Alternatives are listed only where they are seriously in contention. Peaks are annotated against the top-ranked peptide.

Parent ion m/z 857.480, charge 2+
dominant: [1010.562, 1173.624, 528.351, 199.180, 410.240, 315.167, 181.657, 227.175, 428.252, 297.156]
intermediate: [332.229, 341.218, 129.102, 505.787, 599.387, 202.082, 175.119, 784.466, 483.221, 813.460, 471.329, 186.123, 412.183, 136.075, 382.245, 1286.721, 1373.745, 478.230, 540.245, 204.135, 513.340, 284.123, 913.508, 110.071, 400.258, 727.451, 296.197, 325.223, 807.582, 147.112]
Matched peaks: 147.112 -> y1; 332.229 -> y2; 528.351 -> y4; 599.387 -> y5; 727.451 -> y6; 784.466 -> y7; 913.508 -> y8; 1010.562 -> y9; 505.787 -> y9 2+; 1173.624 -> y10; 1286.721 -> y11; 1373.745 -> y12; 227.175 -> b2; 341.218 -> b3; 428.252 -> b4; 129.102 -> y1-H2O; 410.240 -> b4-H2O; 199.180 -> a2; 400.258 -> a4; 202.082 -> int(NS); 284.123 -> int(PEG); 297.156 -> int(QAP); 315.167 -> int(INS); 382.245 -> int(PVK[+57.0215]); 412.183 -> int(PEGQ); 478.230 -> int(NSLY); 483.221 -> int(PEGQA); 136.075 -> imm(Y)
ID: LINSLYPEGQAPVK[+57.0215]K
Certainty: 70%
Precursor neutral mass: 1712.945 Da

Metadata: The origin of the sample is Mus musculus. The sample: material: keratinocytes; genotype: Cre-inducible TurboID-MAP3K1 transgenic. The enzyme used for digestion was trypsin. The measurements used Orbitrap Eclipse as the mass spectrometer and HCD for fragmentation.